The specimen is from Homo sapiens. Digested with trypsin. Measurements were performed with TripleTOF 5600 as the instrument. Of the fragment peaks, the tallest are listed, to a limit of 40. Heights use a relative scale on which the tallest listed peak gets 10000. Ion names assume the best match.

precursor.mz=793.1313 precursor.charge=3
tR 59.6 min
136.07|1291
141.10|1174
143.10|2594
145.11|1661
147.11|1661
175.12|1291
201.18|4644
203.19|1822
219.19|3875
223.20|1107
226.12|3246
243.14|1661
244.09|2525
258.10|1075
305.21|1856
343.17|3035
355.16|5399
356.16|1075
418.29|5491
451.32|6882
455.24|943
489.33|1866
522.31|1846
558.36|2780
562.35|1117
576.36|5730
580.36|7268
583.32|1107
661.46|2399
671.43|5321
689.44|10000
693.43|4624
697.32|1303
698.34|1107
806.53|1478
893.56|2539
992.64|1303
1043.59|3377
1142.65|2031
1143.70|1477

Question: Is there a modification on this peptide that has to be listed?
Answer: Yes, it has an iTRAQ 8-plex tag on the N-terminus and an iTRAQ 8-plex tag on K16.

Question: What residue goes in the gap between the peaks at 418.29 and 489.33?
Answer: The gap equals 71.04 and corresponds to alanine (A), which has a residue mass of 71.04.

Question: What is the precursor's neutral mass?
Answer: 2376.372 Da, found by subtracting 1.00728 from the m/z and multiplying the difference by 3.

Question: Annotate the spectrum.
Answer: 689.44: b4 | 580.36: y2 | 451.32: y1 | 576.36: b3 | 418.29: b1 | 671.43: b4-H2O | 693.43: y3 | 1043.59: b7 | 558.36: b3-H2O | 893.56: y5 | 244.09: QD internal | 1142.65: b8 | 489.33: b2 | 305.21: cleaved tag | 806.53: y4 | 697.32: PQEVQD internal | 992.64: y6 | 562.35: y2-H2O

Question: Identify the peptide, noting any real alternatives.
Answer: (+304.21)-IASLPQEVQDVSLLEK(+304.21)
Est. probability: 99%

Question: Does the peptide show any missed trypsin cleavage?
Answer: No missed sites.